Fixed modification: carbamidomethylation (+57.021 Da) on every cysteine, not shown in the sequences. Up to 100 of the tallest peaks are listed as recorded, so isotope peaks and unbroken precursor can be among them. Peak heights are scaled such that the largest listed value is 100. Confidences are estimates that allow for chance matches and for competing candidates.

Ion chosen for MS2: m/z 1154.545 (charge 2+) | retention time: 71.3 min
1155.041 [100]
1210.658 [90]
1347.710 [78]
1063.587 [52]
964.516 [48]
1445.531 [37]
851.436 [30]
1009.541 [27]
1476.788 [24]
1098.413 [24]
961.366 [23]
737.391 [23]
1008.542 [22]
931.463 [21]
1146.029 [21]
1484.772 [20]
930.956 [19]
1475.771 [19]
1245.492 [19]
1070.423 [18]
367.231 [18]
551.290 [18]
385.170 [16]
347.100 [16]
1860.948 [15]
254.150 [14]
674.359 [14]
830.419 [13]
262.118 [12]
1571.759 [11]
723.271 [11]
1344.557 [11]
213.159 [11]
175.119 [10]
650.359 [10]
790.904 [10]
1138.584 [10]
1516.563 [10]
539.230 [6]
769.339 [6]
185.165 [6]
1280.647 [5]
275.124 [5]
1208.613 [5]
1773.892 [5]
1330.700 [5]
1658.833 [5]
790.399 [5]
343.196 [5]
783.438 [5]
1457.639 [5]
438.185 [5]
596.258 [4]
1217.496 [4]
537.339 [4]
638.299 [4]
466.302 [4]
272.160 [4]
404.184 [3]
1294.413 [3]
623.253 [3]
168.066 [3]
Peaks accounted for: 175.119 -> y1 +R | 551.290 -> y5 | 650.359 -> y6 +V | 737.391 -> y7 +S | 851.436 -> y8 +N | 964.516 -> y9 +L | 1063.587 -> y10 +V | 1210.658 -> y11 +F | 1347.710 -> y12 +H | 674.359 -> y12^2+ | 1484.772 -> y13 +H | 1658.833 -> y15 +SS | 930.956 -> y17^2+ +SD | 262.118 -> b2 +FN | 961.366 -> b9 | 1098.413 -> b10 +H | 1245.492 -> b11 +F | 623.253 -> b11^2+ | 1344.557 -> b12 +V | 1457.639 -> b13 +L | 1330.700 -> y12-NH3 | 1070.423 -> a10 | 1217.496 -> a11 | 1146.029 -> precursor-NH3^2+ | 185.165 -> int VL-CO | 213.159 -> int VL | 275.124 -> int HH | 931.463 -> y17^2+ M+1
Best candidate: FNADSDSSHHFVLNSVGFATR, 0.99
Monoisotopic mass: 2307.0669 Da
Intensity explained: 57%
Backbone bonds with an ion: 13 of 20
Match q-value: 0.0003
Precursor neutral mass: 2307.075 Da
Order not shown by the fragments: F1-N2, A3-D4, S5-D6, G17-T20

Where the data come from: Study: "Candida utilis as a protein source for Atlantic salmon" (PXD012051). Organism of origin: Salmo salar. Recorded for this sample: material: blood plasma. Enzyme: trypsin. These spectra were measured on Q Exactive.